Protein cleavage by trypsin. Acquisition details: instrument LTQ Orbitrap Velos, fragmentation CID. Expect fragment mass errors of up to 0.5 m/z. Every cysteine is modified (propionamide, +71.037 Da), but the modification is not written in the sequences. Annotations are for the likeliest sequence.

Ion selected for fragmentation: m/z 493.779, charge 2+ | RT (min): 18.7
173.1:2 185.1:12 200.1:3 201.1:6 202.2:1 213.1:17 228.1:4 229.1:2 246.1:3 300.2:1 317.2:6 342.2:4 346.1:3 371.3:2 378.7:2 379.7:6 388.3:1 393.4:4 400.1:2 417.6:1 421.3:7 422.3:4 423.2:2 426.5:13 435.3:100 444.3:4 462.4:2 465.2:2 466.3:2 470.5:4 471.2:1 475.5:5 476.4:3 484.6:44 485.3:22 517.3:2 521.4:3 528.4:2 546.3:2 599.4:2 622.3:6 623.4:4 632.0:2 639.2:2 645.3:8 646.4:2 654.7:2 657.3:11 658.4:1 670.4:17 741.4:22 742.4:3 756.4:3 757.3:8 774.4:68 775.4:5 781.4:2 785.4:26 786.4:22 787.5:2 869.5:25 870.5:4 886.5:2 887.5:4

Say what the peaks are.
246.1 = y2 +QV; 317.2 = y3 +A; 645.3 = y6 +KEA; 774.4 = y7 +E; 887.5 = y8 +I; 444.3 = y8++; 213.1 = b2 +VI; 342.2 = b3 +E; 599.4 = b5 +KE; 670.4 = b6 +A; 741.4 = b7 +A; 869.5 = b8 +Q; 228.1 = y2-H2O; 756.4 = y7-H2O; 757.3 = y7-NH3; 185.1 = a2; 435.3 = b8++ or y8-H2O++; 484.6 = prec-H2O++; 646.4 = y6 M+1; 742.4 = b7 M+1; 775.4 = y7 M+1

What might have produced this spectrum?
{"VIEKEAAQV": "99%"}

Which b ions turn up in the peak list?
b2, b3, b5, b6, b7 and b8.